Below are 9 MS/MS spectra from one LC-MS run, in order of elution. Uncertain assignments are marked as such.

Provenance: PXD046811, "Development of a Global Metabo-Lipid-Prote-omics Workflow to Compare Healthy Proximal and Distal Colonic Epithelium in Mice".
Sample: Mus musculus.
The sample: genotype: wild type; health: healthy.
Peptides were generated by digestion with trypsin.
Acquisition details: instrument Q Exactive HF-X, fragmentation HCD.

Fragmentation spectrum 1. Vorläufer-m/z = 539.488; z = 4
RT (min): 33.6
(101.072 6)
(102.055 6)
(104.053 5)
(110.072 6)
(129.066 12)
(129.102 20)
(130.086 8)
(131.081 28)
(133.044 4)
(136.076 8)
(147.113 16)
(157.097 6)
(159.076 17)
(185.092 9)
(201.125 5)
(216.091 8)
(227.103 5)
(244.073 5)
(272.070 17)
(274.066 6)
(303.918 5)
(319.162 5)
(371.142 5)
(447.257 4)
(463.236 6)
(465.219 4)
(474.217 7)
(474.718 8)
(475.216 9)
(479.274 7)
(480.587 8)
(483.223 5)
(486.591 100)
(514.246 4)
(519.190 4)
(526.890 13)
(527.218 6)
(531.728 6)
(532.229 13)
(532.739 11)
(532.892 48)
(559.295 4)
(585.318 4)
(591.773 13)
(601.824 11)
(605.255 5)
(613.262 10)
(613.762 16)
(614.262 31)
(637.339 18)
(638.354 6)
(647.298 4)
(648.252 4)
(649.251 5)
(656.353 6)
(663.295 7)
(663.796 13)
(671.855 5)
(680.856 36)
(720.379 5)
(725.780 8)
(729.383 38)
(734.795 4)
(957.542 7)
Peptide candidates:
#1 SC(cam)AAEPEVEPEAHEGDGDKK (toss-up, 60%)
#2 another sequence or form (toss-up, 40%)
Marked peaks:
* 129.102 = y(1)-H2O
* 147.113 = y(1)
* 591.773 = y(11)(2+)
* 130.086 = y(1)-NH3
* 102.055 = immonium E
* 110.072 = immonium H
* 647.298 = y(12)-H2O(2+)
* 133.044 = immonium C(cam)
* 447.257 = y(4)
* 519.190 = b(5)

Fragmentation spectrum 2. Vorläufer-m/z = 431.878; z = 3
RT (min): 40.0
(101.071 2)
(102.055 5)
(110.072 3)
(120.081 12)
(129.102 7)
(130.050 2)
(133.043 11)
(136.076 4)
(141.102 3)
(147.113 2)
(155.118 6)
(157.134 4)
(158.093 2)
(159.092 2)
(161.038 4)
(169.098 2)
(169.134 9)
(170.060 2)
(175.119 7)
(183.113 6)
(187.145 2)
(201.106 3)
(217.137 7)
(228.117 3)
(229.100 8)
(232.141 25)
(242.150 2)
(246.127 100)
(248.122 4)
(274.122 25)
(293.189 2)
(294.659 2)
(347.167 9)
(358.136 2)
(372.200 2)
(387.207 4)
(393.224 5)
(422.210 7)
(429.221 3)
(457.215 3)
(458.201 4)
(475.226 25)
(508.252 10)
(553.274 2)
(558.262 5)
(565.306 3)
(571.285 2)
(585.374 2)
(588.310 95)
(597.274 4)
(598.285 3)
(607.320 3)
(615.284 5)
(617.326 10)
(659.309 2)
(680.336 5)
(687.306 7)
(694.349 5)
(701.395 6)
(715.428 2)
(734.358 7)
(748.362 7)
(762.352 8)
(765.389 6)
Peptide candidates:
#1 RSQGEEVDFAR (very likely, 90%)
Marked peaks:
* 120.081 = immonium F
* 508.252 = y(4)
* 687.306 = b(6)
* 175.119 = y(1)
* 102.055 = immonium E
* 393.224 = y(3)
* 558.262 = b(5)
* 607.320 = y(5)
* 429.221 = b(4)
* 158.093 = y(1)-NH3
* 372.200 = b(3)
* 101.071 = immonium Q
* 659.309 = a(6)

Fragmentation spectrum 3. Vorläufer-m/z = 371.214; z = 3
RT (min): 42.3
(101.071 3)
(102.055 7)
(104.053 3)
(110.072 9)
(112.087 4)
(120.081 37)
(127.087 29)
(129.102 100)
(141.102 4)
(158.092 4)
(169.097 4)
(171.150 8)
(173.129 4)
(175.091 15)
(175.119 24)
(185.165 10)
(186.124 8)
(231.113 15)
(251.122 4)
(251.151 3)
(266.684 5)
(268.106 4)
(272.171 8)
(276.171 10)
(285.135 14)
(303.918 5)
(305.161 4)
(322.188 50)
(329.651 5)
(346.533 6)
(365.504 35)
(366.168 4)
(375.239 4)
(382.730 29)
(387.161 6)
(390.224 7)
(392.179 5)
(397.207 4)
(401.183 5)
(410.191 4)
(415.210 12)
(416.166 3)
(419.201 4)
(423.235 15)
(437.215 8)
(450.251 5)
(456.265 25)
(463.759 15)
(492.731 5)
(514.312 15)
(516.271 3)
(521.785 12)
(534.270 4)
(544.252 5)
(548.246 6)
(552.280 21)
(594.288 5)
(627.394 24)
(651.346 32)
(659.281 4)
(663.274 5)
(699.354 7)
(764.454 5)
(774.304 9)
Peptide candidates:
#1 GKFKVETFR (near certain, 99%)
Marked peaks:
* 322.188 = y(2)
* 120.081 = immonium F
* 651.346 = y(5)
* 175.119 = y(1)
* 552.280 = y(4)
* 423.235 = y(3)
* 463.759 = y(7)(2+)
* 272.171 = b(5)-NH3(2+)
* 186.124 = b(2)
* 390.224 = y(6)(2+)
* 102.055 = immonium E
* 305.161 = y(2)-NH3
* 534.270 = y(4)-H2O
* 112.087 = immonium R-NH3
* 169.097 = b(2)-NH3
* 375.239 = int FKV
* 158.092 = y(1)-NH3

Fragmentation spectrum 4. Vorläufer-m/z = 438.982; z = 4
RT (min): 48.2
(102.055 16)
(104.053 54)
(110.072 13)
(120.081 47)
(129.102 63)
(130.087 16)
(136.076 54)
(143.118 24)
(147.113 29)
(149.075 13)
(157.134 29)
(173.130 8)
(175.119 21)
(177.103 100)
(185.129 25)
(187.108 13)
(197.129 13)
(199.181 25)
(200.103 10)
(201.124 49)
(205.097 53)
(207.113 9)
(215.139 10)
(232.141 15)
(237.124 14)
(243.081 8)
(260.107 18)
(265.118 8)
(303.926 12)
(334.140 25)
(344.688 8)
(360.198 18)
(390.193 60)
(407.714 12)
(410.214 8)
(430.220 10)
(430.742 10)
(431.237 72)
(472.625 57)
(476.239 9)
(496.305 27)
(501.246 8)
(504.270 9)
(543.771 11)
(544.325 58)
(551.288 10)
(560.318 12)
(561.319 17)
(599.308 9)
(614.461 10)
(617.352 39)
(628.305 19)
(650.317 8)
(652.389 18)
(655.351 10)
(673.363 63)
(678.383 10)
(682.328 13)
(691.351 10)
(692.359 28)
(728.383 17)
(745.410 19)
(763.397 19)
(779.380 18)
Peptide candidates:
#1 GLKLEETYTNKDVDK (toss-up, 60%)
#2 another sequence or form (toss-up, 40%)
Marked peaks:
* 129.102 = y(1)-H2O
* 136.076 = immonium Y
* 147.113 = y(1)
* 143.118 = a(2)
* 102.055 = immonium E
* 130.087 = y(1)-NH3
* 476.239 = y(4)
* 410.214 = y(7)(2+)

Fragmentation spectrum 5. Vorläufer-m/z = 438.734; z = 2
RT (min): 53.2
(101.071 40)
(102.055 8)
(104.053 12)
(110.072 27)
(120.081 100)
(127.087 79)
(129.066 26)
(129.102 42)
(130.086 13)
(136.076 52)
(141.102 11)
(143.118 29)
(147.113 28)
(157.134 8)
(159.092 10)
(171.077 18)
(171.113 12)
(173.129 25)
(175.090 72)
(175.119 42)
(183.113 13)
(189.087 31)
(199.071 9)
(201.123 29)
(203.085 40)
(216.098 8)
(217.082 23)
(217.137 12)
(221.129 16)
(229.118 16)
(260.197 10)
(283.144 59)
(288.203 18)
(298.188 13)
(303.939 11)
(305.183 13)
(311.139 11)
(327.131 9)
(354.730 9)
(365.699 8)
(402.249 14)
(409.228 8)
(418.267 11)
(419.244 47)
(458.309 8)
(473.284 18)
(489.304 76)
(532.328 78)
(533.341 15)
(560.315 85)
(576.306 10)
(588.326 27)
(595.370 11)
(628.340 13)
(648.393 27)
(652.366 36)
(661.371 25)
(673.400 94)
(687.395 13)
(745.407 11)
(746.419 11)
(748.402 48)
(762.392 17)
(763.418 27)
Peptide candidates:
#1 GASEIMLR (near certain, 99%)
Marked peaks:
* 532.328 = y(4)
* 748.402 = y(6)
* 419.244 = y(3)
* 175.119 = y(1)
* 101.071 = a(2)
* 129.066 = b(2)
* 661.371 = y(5)
* 288.203 = y(2)
* 104.053 = immonium M
* 327.131 = b(4)-H2O
* 216.098 = b(3)
* 365.699 = y(6)-H2O(2+)
* 102.055 = immonium E

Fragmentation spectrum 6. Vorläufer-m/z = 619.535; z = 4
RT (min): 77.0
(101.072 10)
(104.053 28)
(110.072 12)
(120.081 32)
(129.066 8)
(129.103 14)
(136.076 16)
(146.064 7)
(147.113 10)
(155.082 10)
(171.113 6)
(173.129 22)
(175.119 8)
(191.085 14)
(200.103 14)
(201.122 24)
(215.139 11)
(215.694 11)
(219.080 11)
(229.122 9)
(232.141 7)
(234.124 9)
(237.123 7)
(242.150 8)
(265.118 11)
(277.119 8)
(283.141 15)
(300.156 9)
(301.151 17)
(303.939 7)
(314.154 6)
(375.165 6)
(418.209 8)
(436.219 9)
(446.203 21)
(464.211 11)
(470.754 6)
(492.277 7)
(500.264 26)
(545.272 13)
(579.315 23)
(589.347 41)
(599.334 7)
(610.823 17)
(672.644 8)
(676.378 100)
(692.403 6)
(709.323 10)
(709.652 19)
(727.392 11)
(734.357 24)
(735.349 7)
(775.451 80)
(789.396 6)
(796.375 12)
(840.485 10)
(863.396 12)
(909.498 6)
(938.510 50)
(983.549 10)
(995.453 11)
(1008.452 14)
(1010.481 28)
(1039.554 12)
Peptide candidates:
#1 MSLQTDEDEHSIEMHLPYTAK (very likely, 90%)
Marked peaks:
* 104.053 = immonium M
* 201.122 = y(2)-NH3
* 579.315 = y(5)
* 136.076 = immonium Y
* 1008.452 = y(17)(2+)
* 191.085 = a(2)
* 129.103 = y(1)-H2O
* 545.272 = y(9)(2+)
* 110.072 = immonium H
* 219.080 = b(2)
* 147.113 = y(1)
* 101.072 = immonium Q
* 672.644 = y(17)(3+)
* 314.154 = b(3)-H2O
* 692.403 = y(6)

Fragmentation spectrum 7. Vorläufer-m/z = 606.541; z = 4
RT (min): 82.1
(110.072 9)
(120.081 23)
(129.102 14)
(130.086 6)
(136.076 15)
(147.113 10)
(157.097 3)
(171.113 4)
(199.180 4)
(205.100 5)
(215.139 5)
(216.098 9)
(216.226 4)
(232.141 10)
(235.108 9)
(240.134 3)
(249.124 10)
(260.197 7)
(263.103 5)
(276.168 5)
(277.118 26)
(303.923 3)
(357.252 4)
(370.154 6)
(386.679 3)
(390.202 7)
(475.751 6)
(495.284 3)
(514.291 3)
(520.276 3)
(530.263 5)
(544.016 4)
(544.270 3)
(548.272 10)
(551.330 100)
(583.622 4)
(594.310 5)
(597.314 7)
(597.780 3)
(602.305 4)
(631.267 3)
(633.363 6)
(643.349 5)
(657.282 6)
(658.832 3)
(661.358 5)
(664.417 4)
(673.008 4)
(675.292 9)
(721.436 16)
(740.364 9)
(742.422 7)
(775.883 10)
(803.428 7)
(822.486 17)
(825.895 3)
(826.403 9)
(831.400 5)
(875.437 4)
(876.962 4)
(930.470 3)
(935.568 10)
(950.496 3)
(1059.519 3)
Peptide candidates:
#1 TMHFGTPTAYEKEC(cam)FTYVLK (near certain, 99%)
Marked peaks:
* 120.081 = immonium F
* 136.076 = immonium Y
* 129.102 = y(1)-H2O
* 147.113 = y(1)
* 775.883 = y(12)(2+)
* 740.364 = y(11)(2+)
* 826.403 = y(13)(2+)
* 675.292 = b(6)
* 110.072 = immonium H
* 260.197 = y(2)
* 370.154 = b(3)
* 130.086 = y(1)-NH3
* 657.282 = b(6)-H2O
* 594.310 = y(9)(2+)
* 530.263 = y(8)(2+)
* 205.100 = a(2)
* 583.622 = y(14)(3+)
* 658.832 = y(10)(2+)
* 1059.519 = y(8)
* 386.679 = b(7)(2+)
* 930.470 = y(7)

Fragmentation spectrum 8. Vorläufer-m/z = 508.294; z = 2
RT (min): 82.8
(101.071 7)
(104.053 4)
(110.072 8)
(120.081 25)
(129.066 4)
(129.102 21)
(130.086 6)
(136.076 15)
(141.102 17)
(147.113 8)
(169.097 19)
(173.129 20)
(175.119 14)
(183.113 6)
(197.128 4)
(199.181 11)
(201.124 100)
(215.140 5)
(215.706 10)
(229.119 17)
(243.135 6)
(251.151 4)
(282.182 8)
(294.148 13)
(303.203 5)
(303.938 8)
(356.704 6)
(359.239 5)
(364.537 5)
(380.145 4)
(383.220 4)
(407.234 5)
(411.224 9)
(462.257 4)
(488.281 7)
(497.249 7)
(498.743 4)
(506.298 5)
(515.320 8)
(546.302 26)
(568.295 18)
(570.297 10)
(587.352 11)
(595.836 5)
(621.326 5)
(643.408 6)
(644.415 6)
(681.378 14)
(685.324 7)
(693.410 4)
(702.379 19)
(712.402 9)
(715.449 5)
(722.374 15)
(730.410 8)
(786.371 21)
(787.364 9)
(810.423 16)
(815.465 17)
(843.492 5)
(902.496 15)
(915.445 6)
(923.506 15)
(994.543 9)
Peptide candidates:
#1 LSLDVEALR (near certain, 99%)
Marked peaks:
* 201.124 = b(2)
* 173.129 = a(2)
* 702.379 = y(6)
* 815.465 = y(7)
* 902.496 = y(8)
* 175.119 = y(1)
* 587.352 = y(5)
* 411.224 = b(4)-H2O
* 488.281 = y(4)
* 183.113 = b(2)-H2O
* 359.239 = y(3)
Probable second peptide in the scan: KISSVQSIVPALEIANAHR/4 at m/z 509.04, with b(5) 515.320, y(5) 568.295, y(6) 681.378, b(7) 730.410, y(7) 810.423, b(8) 843.492, y(8) 923.506, y(9) 994.543

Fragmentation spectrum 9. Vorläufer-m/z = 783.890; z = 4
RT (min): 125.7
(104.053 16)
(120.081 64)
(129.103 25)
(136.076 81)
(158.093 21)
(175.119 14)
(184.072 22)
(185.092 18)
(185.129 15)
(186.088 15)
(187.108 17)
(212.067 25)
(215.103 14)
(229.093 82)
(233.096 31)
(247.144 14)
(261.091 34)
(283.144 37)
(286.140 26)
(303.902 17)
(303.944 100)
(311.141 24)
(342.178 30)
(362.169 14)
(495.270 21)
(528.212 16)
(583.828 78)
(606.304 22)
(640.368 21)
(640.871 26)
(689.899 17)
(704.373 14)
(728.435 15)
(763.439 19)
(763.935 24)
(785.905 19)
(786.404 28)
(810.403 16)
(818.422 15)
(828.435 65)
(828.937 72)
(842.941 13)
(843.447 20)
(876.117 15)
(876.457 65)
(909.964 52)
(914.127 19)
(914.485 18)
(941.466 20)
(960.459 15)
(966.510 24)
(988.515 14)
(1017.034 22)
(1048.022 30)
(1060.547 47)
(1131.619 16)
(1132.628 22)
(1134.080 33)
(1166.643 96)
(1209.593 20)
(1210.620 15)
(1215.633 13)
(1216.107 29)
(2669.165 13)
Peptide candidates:
#1 NNIDVFYFSTLYPLHVLFVEDGKMDR (very likely, 90%)
Marked peaks:
* 229.093 = b(2)
* 136.076 = immonium Y
* 828.937 = y(14)(2+)+i
* 828.435 = y(14)(2+)
* 120.081 = immonium F
* 909.964 = y(15)(2+)
* 1060.547 = y(18)(2+)
* 1134.080 = y(19)(2+)
* 342.178 = b(3)
* 212.067 = b(2)-NH3
* 966.510 = y(16)(2+)
* 1017.034 = y(17)(2+)
* 606.304 = y(5)
* 158.093 = y(1)-NH3
* 1209.593 = y(10)
* 104.053 = immonium M
* 175.119 = y(1)
* 362.169 = int DVF